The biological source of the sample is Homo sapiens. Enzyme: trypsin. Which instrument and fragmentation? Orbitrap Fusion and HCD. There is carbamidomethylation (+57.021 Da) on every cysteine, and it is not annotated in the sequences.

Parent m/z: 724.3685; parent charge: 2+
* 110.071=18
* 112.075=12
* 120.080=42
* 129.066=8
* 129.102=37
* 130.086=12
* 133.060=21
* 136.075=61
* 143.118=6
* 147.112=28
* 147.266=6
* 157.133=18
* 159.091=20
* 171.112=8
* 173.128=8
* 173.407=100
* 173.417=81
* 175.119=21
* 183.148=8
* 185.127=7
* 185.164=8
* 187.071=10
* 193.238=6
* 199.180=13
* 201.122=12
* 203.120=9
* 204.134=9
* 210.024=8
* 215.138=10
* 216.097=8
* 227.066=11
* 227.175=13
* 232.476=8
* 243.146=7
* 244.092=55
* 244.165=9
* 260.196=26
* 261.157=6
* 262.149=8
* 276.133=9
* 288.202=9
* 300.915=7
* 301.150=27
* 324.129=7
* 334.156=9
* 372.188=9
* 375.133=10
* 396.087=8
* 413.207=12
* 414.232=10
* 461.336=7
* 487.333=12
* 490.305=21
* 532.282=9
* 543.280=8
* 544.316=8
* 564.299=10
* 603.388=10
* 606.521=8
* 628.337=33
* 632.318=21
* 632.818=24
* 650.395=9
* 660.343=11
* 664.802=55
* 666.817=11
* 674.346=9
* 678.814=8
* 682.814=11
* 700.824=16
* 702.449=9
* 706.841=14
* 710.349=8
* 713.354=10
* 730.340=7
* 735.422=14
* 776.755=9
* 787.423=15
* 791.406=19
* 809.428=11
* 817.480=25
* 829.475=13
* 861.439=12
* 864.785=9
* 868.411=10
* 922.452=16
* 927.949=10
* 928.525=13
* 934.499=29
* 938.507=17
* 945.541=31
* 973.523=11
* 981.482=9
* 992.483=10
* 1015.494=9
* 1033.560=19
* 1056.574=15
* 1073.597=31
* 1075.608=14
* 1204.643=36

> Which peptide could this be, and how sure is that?
DQMQQDVIMVLK (firm, 99%)

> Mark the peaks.
y1-H2O at 129.102, y1-NH3 at 130.086, y1 at 147.112, a2 at 216.097, b2-NH3 at 227.066, b2 at 244.092, y2 at 260.196, b3 at 375.133, y4 at 490.305, y5 at 603.388, y6 at 702.449, y7 at 817.480, y8 at 945.541, y9-NH3 at 1056.574, y9 at 1073.597, y10 at 1204.643